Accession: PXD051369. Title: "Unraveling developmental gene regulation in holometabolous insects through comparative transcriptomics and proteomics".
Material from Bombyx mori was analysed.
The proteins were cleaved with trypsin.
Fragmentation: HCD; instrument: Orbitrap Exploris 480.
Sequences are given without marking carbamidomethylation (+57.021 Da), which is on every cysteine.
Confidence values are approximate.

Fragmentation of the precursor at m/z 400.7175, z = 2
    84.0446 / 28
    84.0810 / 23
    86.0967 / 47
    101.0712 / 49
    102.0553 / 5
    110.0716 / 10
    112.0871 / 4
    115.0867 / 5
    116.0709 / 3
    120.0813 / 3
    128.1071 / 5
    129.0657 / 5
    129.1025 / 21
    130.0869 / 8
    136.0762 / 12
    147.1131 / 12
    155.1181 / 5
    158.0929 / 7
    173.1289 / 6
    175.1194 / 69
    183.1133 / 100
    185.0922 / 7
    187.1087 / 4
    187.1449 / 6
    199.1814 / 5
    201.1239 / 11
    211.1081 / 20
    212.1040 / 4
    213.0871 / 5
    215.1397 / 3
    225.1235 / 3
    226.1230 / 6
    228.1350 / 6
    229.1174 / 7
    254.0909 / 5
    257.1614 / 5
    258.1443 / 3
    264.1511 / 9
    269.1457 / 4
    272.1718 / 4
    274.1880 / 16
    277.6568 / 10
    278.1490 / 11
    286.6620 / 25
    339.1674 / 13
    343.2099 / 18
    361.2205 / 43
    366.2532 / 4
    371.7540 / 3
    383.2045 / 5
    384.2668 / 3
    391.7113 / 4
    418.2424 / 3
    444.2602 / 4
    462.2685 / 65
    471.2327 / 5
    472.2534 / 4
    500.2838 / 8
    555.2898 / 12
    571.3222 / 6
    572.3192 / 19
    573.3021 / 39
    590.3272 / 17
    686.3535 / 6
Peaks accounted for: a1+ (84.0446), Imm-Q (101.0712), Imm-R-NH3 (112.0871), y1-NH3+ (158.0929), y1+ (175.1194), a2+ (183.1133), int SV (187.1087), b2+ (211.1081), int VQ (228.1350), y2-NH3+ (257.1614), y2+ (274.1880), y5-H2O++ (286.6620), b3+ (339.1674), y3-H2O+ (343.2099), y3+ (361.2205), precursor-H2O++ (391.7113), y4-H2O+ (444.2602), y4+ (462.2685), y5-H2O+ (572.3192), y5-NH3+ (573.3021), y5+ (590.3272)
Leading candidate: [Gln->pyro-Glu]-QVQTSVR
Probability correct: 0.99
Elemental formula: C33H57N11O12
Matched intensity: 62%
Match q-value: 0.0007
Taxon: Bombyx mori
Precursor neutral mass: 799.420 Da
Residues whose order the peaks leave open: Q1-V2